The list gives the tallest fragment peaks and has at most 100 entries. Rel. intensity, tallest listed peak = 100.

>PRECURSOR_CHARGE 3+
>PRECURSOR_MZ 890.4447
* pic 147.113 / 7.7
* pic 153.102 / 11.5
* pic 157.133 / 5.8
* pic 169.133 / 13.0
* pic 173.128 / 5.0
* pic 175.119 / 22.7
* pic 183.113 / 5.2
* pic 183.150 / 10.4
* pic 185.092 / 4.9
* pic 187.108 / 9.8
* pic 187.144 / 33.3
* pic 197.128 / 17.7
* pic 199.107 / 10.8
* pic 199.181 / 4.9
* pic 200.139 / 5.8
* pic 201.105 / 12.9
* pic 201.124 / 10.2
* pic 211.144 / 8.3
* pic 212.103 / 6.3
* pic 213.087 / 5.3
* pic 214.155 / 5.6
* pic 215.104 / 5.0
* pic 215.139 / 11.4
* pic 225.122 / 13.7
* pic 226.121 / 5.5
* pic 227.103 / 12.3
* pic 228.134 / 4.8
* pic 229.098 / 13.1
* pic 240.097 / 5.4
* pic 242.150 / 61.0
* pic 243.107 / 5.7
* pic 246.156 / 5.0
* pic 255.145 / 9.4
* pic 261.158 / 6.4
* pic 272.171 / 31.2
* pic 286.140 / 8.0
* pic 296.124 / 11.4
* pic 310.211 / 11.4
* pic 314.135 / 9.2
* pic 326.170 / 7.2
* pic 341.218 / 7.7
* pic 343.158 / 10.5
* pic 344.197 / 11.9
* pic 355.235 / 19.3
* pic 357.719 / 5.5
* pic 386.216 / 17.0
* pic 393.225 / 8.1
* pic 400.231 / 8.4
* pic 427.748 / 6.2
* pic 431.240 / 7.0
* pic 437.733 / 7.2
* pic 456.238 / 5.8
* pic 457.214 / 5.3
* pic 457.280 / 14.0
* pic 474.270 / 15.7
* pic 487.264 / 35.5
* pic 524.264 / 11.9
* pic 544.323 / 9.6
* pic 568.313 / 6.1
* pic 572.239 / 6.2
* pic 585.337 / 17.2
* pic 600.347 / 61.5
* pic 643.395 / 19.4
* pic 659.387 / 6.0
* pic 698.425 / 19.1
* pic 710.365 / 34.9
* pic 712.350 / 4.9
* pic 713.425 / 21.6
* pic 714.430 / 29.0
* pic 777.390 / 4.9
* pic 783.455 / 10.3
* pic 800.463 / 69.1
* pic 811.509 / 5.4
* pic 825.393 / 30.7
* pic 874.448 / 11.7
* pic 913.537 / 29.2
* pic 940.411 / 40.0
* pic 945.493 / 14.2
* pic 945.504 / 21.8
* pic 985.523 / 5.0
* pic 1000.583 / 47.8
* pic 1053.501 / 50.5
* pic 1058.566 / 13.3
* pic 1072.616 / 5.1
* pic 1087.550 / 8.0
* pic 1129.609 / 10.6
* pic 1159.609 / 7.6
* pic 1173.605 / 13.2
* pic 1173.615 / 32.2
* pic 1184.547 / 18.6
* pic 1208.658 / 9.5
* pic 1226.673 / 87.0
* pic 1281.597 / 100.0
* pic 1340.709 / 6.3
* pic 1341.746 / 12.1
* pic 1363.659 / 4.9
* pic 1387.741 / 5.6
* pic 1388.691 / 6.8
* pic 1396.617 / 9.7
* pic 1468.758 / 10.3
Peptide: TLPPVHLVAC(+57.02)ALDPMLDDSVMFAR isolated at M+1 [90%]
Calculated mass: 2667.3223 Da
Share of listed intensity explained: 29%
Bond coverage: 12 of 23
Labelled peaks:
- 175.12: y1
- 187.14: a2
- 197.13: b2-H2O
- 215.14: b2
- 246.16: y2
- 326.17: LDP internal
- 393.23: y3
- 431.24: PPVH internal
- 457.21: LDPM internal
- 524.26: y4
- 544.32: PPVHL internal
- 572.24: PMLDD internal
- 643.40: PPVHLV internal
- 710.37: y6
- 825.39: y7
- 940.41: y8
- 1053.50: y9
- 1184.55: y10
- 1281.60: y11
- 1387.74: b13
- 1396.62: y12

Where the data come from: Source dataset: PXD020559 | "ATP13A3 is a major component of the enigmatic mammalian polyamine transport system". Taxonomy: Cricetulus griseus. Sample details: strain: CHO cells; material: cells; extract: membrane fraction. The protease here was trypsin. Instrument | Q Exactive HF. Peaks come from MaxQuant's processed lists, in which most multiply charged fragments are given as 1+.